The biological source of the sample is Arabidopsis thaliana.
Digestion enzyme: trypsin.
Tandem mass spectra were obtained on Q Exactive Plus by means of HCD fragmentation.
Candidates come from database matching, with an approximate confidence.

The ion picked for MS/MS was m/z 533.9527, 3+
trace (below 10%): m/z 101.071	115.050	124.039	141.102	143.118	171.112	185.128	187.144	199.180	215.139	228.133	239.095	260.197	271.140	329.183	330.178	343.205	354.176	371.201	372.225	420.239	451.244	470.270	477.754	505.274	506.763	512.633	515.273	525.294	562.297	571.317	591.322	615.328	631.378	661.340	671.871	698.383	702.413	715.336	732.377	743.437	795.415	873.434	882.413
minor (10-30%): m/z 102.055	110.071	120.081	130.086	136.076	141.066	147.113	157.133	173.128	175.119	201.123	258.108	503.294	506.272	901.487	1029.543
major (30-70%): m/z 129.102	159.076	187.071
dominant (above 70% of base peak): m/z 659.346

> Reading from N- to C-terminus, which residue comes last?
R, that is, arginine.

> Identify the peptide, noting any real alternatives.
1. GEALTVQK[GG]PGTQTR [0.99]

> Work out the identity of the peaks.
immonium Q (101.071) | immonium E (102.055) | int. AL-CO (157.133) | a2 (159.076) | int. TV-CO (173.128) | y1 (175.119) | int. AL (185.128) | b2 (187.071) | int. LT-CO (187.144) | int. TV (201.123) | int. LT (215.139) | int. VQ (228.133) | b3 (258.108) | int. TVQ (329.183) | y6^2+ (330.178) | int. QK[GG] (371.201) | y7^2+ (451.244) | int. VQK[GG] (470.270) | y4 (505.274) | y8-H2O^2+ (506.272) | y8-NH3^2+ (506.763) | y8^2+ (515.273) | y5 (562.297) | b6 (571.317) | y10^2+ (615.328) | y6 (659.346) | y11^2+ (671.871) | y12-H2O^2+ (698.383) | y7 (901.487) | y8 (1029.543)

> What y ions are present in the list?
y1, y4, y5, y6, y7, y8, y10 and y11.

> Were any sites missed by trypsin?
None.